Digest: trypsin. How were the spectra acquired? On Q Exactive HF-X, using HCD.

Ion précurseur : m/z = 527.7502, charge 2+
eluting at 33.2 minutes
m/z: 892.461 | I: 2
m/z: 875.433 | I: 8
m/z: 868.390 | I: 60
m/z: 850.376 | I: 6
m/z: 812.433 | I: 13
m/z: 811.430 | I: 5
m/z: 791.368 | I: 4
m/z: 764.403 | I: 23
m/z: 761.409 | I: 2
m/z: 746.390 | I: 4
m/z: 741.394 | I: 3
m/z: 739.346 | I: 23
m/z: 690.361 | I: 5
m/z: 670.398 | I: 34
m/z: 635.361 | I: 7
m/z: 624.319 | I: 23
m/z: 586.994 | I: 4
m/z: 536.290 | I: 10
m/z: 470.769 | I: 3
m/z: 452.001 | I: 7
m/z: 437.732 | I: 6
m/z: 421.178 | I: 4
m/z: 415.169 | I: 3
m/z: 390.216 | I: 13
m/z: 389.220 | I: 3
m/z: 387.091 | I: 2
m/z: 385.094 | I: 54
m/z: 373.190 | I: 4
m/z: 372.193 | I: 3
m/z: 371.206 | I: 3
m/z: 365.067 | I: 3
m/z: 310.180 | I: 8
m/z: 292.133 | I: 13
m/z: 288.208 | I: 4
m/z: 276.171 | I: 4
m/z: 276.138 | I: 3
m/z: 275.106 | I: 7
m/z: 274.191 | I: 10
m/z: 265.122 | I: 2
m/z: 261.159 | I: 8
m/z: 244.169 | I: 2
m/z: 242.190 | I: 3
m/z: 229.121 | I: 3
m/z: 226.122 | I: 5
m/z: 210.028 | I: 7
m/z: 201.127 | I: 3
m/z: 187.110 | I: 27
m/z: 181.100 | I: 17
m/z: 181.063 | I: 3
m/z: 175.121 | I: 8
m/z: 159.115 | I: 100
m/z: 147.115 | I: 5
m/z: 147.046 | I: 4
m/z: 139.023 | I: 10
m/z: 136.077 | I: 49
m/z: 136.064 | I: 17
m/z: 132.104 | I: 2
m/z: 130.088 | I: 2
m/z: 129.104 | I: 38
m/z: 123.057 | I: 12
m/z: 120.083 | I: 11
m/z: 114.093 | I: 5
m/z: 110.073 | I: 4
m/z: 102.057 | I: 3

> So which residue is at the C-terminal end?
It is arginine (R).

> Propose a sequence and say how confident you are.
SVEDSFNTR
Probability: 99%
Next best: none

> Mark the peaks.
mz,ion
175.121,y1 +R
276.171,y2 +T
390.216,y3 +N
624.319,y5 +SF
739.346,y6 +D
868.390,y7 +E
187.110,b2 +SV
373.190,y3-NH3
850.376,y7-H2O
159.115,a2
102.057,imm. E
120.083,imm. F
Apparently also in the isolation window: YQEVFQNK, charge 2, m/z 528.27; its peaks: y1 147.115, y2 261.159, b2 292.133, y3 389.220, b3 421.178, y4 536.290, y5 635.361, y6 764.403, y7 892.461